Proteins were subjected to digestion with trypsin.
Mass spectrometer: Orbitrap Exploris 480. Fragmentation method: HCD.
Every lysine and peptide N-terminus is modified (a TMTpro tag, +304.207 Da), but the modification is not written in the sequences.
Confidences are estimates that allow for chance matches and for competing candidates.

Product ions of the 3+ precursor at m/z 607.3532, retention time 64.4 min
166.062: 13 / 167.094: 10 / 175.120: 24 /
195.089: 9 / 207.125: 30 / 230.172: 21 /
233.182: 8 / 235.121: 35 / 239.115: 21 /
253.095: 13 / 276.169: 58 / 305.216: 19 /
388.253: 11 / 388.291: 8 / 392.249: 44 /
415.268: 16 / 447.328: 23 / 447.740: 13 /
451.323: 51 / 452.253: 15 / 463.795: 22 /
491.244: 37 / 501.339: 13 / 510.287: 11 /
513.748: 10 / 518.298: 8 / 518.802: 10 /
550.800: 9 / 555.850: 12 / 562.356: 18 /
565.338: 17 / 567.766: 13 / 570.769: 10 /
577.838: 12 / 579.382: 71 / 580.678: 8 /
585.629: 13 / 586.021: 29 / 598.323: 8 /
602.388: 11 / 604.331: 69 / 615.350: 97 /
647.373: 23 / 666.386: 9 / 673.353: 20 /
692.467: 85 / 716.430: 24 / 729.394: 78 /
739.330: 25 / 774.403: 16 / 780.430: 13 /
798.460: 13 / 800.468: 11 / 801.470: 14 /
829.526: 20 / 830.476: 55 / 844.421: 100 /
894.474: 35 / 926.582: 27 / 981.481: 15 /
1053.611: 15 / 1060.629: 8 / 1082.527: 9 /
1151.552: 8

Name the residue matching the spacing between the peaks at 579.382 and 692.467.
A residue mass of 113.084, that of leucine or isoleucine (L/I), matches the observed gap of 113.085.

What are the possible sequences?
M[Oxidation]ITNNPHLQK 99%

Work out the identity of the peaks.
305.216 is intact tag, 415.268 is y4++, 451.323 is y1, 452.253 is b1, 463.795 is y5++, 501.339 is b2-CH4SO, 562.356 is y2-NH3, 565.338 is b2, 577.838 is y7++, 579.382 is y2, 586.021 is precursor-CH4SO+++, 602.388 is b3-CH4SO, 666.386 is b3, 692.467 is y3, 716.430 is b4-CH4SO, 780.430 is b4, 829.526 is y4, 830.476 is b5-CH4SO, 894.474 is b5, 926.582 is y5

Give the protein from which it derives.
Metabotropic glycine receptor (Gpr158, Q8C419), residues 733 to 742.